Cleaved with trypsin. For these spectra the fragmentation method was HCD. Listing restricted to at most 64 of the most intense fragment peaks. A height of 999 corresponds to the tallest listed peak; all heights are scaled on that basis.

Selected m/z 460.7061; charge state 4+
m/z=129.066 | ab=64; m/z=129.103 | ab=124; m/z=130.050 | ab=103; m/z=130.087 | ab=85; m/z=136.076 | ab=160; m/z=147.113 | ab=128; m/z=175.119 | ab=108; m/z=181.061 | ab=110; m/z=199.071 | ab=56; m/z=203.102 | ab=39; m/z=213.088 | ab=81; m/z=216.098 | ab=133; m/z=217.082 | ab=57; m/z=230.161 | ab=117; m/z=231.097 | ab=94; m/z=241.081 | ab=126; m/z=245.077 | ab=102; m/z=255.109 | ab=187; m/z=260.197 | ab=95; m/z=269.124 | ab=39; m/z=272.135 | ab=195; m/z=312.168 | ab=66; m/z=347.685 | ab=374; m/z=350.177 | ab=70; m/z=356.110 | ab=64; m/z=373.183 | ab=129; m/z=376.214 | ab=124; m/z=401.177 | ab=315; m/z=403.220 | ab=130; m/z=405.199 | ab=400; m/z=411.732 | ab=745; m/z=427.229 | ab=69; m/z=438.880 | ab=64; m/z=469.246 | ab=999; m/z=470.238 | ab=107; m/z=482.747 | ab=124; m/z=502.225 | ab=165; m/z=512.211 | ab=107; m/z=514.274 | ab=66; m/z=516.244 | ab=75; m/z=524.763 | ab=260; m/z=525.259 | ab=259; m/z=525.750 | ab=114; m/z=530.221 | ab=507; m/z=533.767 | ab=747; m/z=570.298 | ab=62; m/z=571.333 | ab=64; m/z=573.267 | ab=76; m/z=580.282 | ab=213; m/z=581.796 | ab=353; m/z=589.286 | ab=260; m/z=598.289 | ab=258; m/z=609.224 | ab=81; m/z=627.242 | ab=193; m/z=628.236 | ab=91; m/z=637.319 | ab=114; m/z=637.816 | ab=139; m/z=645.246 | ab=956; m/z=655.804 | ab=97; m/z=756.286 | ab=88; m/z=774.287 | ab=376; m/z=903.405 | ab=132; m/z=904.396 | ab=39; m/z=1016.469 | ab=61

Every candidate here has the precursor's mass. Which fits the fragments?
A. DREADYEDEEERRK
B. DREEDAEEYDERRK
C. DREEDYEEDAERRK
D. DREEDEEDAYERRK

Best fit: D
b and y ions that find a matching peak: 4 for A, 8 for B, 8 for C and 13 for D.

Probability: 90%
Marked peaks:
- y1+, 147.113
- y3++, 230.161
- y5++, 376.214
- y6++, 411.732
- y7++, 469.246
- y8++, 533.767
- y9++, 598.289
- y10++, 655.804
- b2+, 272.135
- b3+, 401.177
- b4+, 530.221
- b5+, 645.246
- b6+, 774.287
- y1-H2O+, 129.103
- y1-NH3+, 130.087
- y4-NH3+, 571.333
- y6-NH3++, 403.220
- y8-H2O++, 524.763
- y8-NH3++, 525.259
- y9-H2O++, 589.286
- b2-NH3+, 255.109
- b4-H2O+, 512.211
- b5-H2O+, 627.242
- a3+, 373.183
- a4+, 502.225
- int ED-CO, 217.082
- int ED, 245.077
- imm(Y), 136.076